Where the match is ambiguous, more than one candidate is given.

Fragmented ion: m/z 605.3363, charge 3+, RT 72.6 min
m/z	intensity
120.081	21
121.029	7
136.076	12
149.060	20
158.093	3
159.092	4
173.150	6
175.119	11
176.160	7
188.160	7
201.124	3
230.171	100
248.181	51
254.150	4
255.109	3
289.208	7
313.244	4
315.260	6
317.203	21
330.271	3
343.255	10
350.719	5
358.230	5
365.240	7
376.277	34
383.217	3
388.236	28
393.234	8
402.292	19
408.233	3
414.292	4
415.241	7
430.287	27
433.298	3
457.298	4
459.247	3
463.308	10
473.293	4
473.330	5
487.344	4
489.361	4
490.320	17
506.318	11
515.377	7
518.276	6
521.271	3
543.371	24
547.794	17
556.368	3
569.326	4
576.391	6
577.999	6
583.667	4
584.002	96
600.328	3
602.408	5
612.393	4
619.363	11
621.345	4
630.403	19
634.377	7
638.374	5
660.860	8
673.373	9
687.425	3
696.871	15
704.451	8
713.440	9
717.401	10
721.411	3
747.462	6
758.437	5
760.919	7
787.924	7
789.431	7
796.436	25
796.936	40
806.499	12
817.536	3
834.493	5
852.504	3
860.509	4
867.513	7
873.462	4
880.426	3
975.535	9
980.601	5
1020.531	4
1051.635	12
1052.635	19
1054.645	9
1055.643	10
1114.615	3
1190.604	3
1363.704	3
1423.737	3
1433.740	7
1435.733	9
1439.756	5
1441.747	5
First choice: (tmt)-SIISM(ox)FDRENK(tmt)
Confidence: 0.99
Next best: none found
Modified residues: a TMT 6/10/11-plex tag on the N-terminus, oxidation on M5 and a TMT 6/10/11-plex tag on K11
Formula: C73[13C]8H134N18[15N]2O24S
Error: +3.4 ppm
Bond coverage: 8 of 10
Protein's organism: Mus musculus
Observed mass: 1812.987 Da
Marked peaks:
120.081: Imm-F
230.171: cleaved tag
289.208: a1
317.203: b1
376.277: y1
388.236: y4²⁺
402.292: a2
430.287: b2
473.293: y2-NH3
490.320: y2
515.377: a3
543.371: b3
584.002: p-CH4SO³⁺
602.408: a4
612.393: b4-H2O
619.363: y3
630.403: b4
713.440: b5-CH4SO
758.437: y4-NH3
860.509: b6-CH4SO
873.462: y5-NH3
975.535: b7-CH4SO
1020.531: y6-NH3

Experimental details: Sample organism: Mus musculus. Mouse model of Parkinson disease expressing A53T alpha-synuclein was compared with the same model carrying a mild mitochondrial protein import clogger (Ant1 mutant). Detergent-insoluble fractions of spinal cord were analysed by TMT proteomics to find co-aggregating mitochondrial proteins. Sample details: material: spinal cord, Triton X-100 insoluble fraction; extract: 0.5% Triton X-100 insoluble fraction. The peptides result from digestion with trypsin. MS/MS acquired on Orbitrap Fusion Lumos.